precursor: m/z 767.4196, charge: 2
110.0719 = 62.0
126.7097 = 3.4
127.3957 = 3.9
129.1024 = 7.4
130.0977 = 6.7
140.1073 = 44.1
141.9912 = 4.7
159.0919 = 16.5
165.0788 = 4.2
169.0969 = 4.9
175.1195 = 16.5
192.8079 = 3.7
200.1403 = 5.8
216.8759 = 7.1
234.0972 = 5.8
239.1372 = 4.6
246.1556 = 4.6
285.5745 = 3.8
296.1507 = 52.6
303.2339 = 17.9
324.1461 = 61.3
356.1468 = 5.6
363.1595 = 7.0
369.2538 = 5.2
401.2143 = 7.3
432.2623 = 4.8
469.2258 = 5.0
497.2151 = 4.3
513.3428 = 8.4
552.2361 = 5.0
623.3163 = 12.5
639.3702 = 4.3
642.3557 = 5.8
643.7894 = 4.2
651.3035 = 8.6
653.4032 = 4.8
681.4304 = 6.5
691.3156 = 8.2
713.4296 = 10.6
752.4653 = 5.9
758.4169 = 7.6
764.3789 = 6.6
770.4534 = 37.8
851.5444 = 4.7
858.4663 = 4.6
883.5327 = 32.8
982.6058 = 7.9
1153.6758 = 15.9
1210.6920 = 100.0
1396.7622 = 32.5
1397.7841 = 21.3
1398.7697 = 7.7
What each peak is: y1 +R (175.12), y2 +A (246.16), y4 +SV (432.26), y6 +PK[Propionyl] (713.43), y7 +G (770.45), y8 +L (883.53), y9 +V (982.61), y11 +GN (1153.68), y12 +G (1210.69), y13 +W (1396.76), b2 +HW (324.15), b5 +GGN (552.24), b6 +V (651.30), b7 +L (764.38), b3-H2O (363.16), a2 (296.15), precursor-H2O^2 (758.42), Imm-H (110.07), Imm-W (159.09)
Best candidate: HWGGNVLGPK[Propionyl]SVAR
How sure: 90%
PTMs: propionylation on K10
Molecular formula: C69H108N22O18
Calculated monoisotopic mass: 1532.8212 Da
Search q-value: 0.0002
Source protein: Large ribosomal subunit protein eL8 (RPL7A, P62424)
Species: Homo sapiens
Neutral mass: 1532.825 Da
Order not shown by the fragments: G4-N5, P9-K10, S11-V12

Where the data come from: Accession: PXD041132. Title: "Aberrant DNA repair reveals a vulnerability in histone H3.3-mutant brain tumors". The sample analysed here came from Homo sapiens. Recorded for this sample: run type: blank. Proteins were cut into peptides with trypsin. Fragmentation by HCD; spectra measured on Q Exactive HF.